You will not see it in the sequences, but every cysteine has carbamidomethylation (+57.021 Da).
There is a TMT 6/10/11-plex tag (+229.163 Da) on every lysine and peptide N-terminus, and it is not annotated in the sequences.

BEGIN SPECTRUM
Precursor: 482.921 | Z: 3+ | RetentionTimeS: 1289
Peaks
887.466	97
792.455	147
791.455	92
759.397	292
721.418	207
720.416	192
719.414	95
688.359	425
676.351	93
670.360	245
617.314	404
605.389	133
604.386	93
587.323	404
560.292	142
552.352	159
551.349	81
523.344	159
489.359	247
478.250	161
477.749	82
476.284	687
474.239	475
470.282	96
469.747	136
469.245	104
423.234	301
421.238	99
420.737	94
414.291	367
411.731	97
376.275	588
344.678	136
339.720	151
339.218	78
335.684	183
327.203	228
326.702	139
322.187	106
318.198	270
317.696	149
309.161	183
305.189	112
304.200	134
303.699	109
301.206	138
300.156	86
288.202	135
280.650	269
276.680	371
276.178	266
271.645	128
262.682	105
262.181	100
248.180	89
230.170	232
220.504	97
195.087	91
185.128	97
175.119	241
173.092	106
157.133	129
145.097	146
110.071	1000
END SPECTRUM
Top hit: DELTAAGHTFR, 0.99
Modifications: only the fixed ones; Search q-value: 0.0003; From protein: Glutamine--fructose-6-phosphate aminotransferase [isomerizing] (glmS, A0ABX6NHY8); Protein positions: 112-122; Taxon: Oceanidesulfovibrio marinus
What each peak is: y1 = 175.119 | y2 = 322.187 | y3 = 423.234 | y4 = 560.292 | y4^2+ = 280.650 | y5 = 617.314 | y5^2+ = 309.161 | y6^2+ = 344.678 | b2 = 474.239 | b3 = 587.323 | b7 = 887.466 | y4-H2O^2+ = 271.645 | y5-H2O^2+ = 300.156 | b4-H2O = 670.360 | H immonium = 110.071 | cleaved tag = 230.170

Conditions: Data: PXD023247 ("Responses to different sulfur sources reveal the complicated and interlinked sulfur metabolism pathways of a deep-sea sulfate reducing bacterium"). The biological material was derived from Oceanidesulfovibrio marinus. Sample conditions: run type: fraction series; strain: CS1; material: cells. Enzyme: trypsin. Instrument: Q Exactive Plus; fragmentation: HCD.